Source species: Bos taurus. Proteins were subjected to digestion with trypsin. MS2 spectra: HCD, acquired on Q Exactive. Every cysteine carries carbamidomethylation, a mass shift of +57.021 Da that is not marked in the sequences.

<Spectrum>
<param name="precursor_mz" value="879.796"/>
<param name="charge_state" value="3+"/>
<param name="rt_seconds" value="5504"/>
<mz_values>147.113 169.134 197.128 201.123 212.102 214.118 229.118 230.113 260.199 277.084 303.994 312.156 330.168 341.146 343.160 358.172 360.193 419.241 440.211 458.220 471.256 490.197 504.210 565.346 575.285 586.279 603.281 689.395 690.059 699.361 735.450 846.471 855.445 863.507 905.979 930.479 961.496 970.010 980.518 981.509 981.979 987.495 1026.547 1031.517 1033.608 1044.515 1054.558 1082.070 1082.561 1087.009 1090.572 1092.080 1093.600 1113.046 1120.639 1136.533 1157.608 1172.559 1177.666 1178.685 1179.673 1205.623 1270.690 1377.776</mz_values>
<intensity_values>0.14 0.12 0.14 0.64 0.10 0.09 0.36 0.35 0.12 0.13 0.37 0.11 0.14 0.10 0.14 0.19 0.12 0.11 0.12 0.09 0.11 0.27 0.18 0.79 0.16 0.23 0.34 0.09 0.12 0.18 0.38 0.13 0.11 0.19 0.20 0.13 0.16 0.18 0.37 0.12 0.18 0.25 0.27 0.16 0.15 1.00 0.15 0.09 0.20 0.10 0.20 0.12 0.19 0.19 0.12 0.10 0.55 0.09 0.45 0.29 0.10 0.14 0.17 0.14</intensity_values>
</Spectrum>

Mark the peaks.
  147.113 y1
  201.123 a2
  212.102 internal TQ-H2O
  229.118 b2
  230.113 internal TQ
  260.199 y2
  312.156 b3-H2O
  330.168 b3
  358.172 internal TQQ
  419.241 internal LPAH
  440.211 b4-H2O
  458.220 b4
  471.256 internal ITQQ
  565.346 y5
  586.279 b5
  689.395 y14++
  699.361 b6
  735.450 y7
  846.471 y8-NH3
  855.445 y17++
  863.507 y8
  905.979 y18++
  961.496 y19-NH3++
  970.010 y19++
  1026.547 y20++
  1033.608 y10
  1082.070 y21-NH3++
  1090.572 y21++
  1120.639 y11
  1177.666 y12
  1377.776 y14

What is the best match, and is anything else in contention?
#1 DITQQLQTTCASLGSGLQGLPAHIK - 99%

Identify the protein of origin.
Perilipin (PLIN3, Q3SX32), residues 336 to 360.

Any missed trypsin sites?
Missed cleavages: none.

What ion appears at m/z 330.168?
Peak at m/z 330.168, assigned b3: the first 3 residues (DIT), charge 1+.

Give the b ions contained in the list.
b2, b3, b4, b5 and b6.